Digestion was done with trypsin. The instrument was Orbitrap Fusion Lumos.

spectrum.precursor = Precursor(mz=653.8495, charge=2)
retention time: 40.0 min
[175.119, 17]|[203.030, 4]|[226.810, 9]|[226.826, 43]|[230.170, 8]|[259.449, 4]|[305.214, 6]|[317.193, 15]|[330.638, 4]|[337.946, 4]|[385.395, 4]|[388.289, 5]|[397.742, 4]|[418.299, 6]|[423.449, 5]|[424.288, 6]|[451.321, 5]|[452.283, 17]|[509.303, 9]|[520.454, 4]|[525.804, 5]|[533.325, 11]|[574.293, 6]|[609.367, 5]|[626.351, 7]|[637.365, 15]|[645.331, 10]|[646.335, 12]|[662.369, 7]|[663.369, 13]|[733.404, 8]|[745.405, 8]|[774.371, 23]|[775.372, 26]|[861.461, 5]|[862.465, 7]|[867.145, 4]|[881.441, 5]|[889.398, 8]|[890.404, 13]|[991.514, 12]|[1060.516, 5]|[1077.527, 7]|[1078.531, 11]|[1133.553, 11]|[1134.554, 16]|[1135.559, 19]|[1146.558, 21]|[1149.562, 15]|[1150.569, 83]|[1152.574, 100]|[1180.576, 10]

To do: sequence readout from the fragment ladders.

A precursor at m/z 653.8495 with charge 2+ means a neutral mass of 1305.684 Da.

From a start of water plus a proton (19.018), the y ions read from the C-terminal end:
y1 175.119: +156.101 = R
y3 317.193: +142.074 = maybe A + A
y5 574.293: +257.100 = possibly A + W, or E + Q (order not shown)
y6 645.331: +71.038 = A
y7 774.371: +129.040 = E
y8 889.398: +115.027 = D
Last y ion to whole peptide (MH+): 417.29 = L/I with the terminal +304.21

For the b series, read from the N-terminus and start from a proton (1.007):
b1 418.299: +417.292 = L/I with the terminal +304.21
b2 533.325: +115.026 = D
b3 662.369: +129.044 = E
b4 733.404: +71.035 = A
b5 861.461: +128.057 = Q

The complement of y 317.193 lies 129.05 from b 861.461: E

Sequence with mass gaps: [+304.2071]-LDEAQE<142.074>R. Read L as L or I.

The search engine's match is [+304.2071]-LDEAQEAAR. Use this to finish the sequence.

AA weighs 142.074, for the gap of 142.074.
Calculated mass 1305.685 Da; observed 1305.684 Da.

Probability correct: 99%
Identified fragments: 774.37 y7, 175.12 y1, 317.19 y3, 533.33 b2, 645.33 y6, 733.40 b4, 889.40 y8, 662.37 b3, 418.30 b1, 574.29 y5, 305.21 intact tag, 861.46 b5